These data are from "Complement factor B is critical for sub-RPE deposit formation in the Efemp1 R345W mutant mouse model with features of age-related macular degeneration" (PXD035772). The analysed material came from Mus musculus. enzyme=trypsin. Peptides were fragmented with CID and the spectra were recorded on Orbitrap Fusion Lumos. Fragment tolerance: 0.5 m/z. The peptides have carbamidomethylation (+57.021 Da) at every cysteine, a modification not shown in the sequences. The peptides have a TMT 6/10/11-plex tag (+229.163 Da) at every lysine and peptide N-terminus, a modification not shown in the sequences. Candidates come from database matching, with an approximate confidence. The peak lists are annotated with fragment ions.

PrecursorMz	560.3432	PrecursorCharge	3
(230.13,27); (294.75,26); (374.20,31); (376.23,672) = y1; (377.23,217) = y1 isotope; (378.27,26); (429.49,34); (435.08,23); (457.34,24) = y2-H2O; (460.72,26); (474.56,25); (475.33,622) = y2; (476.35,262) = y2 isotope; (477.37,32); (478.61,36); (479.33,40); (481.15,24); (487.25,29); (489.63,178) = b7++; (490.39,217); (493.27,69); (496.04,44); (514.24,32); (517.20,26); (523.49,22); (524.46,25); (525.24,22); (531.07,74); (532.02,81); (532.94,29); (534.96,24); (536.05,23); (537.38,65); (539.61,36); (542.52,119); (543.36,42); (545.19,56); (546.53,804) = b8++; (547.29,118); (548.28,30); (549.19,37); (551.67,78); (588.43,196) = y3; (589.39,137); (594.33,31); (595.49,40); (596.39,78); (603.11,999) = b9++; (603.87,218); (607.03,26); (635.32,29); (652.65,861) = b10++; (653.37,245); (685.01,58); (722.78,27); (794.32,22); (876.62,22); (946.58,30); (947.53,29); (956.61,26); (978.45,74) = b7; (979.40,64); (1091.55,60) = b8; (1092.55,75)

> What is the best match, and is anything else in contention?
TGYLEQGLLVK
Confidence in the match: very strong, 98%
Other contenders: none found

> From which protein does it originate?
Cyclic nucleotide-gated channel alpha-1 (Cnga1, P29974), residues 213 to 223.